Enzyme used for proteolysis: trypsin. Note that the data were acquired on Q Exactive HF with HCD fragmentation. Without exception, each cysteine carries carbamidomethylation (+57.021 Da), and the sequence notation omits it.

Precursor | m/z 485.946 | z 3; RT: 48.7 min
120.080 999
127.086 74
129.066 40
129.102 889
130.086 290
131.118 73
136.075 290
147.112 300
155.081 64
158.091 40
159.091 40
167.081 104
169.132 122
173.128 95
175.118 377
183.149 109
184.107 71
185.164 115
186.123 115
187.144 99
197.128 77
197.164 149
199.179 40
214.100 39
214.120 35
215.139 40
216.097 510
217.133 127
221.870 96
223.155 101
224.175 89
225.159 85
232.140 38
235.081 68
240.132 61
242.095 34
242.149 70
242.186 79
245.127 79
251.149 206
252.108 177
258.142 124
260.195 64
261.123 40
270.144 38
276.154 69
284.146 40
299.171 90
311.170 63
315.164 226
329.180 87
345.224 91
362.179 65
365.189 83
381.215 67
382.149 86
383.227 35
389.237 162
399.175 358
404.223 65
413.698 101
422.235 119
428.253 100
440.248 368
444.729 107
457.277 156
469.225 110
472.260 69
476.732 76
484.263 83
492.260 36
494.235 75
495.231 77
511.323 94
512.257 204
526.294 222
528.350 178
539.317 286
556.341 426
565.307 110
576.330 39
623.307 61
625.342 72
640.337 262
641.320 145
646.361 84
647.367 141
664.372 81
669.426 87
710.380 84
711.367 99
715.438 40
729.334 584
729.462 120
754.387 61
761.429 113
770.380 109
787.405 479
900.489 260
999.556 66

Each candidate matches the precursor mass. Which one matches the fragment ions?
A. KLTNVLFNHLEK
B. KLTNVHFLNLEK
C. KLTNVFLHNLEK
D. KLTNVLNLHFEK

Option: A; peptide: KLTNVLFNHLEK. Matched b and y ions stand at 13 for A, 9 for B, 10 for C and 10 for D.

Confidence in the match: 0.99
Ion assignments:
- imm. F, 120.080
- y1-H2O, 129.102
- y1-NH3, 130.086
- y1, 147.112
- b2-H2O, 224.175
- b2-NH3, 225.159
- b2, 242.186
- y2-H2O, 258.142
- y2, 276.154
- LTN-H2O internal, 311.170
- TNV internal, 315.164
- LTN internal, 329.180
- NHL internal, 365.189
- y3, 389.237
- FNH internal, 399.175
- b4-NH3, 440.248
- b4, 457.277
- NHLE internal, 494.235
- LFNH internal, 512.257
- y4, 526.294
- a5, 528.350
- b5-NH3, 539.317
- b5, 556.341
- y5-NH3, 623.307
- y5, 640.337
- b11-H2O²⁺, 646.361
- y11²⁺, 664.372
- b6, 669.426
- y6-NH3, 770.380
- y6, 787.405
- y7, 900.489
- y8, 999.556